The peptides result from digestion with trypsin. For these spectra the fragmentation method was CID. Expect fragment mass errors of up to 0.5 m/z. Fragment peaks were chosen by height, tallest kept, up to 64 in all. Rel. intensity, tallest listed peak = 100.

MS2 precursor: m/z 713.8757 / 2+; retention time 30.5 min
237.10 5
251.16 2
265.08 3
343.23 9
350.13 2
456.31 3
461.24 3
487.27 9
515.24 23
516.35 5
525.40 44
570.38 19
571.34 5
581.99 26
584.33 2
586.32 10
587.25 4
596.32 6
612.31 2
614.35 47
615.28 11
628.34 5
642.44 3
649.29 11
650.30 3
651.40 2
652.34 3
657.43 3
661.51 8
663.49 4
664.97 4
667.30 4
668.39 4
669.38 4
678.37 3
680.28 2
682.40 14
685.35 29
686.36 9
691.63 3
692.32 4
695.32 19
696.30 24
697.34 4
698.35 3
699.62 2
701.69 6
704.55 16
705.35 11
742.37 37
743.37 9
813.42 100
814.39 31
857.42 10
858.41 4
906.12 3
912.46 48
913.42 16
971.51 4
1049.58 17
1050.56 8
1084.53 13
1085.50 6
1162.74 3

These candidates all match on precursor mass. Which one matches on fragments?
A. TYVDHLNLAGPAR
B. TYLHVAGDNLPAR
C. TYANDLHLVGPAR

Option: B; peptide: TYLHVAGDNLPAR. How many b and y ions does each candidate match? 9 for A, 18 for B and 8 for C.

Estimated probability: 99%
Matched peaks: y3 343.23, y4 456.31, y5 570.38, y7 742.37, y8 813.42, y9 912.46, y10 1049.58, y10²⁺ 525.40, y11 1162.74, y11²⁺ 581.99, y12²⁺ 663.49, b2 265.08, b4 515.24, b5 614.35, b8 857.42, b9 971.51, b10 1084.53, b5-H2O 596.32, a2 237.10, a3 350.13, a4 487.27, a5 586.32, a6 657.43, y6 or b6 685.35, b4 iso1 516.35, y5 iso1 571.34, b5 iso1 615.28, y7 iso1 743.37, y8 iso1 814.39, b8 iso1 858.41, y9 iso1 913.42, y10 iso1 1050.56, b10 iso1 1085.50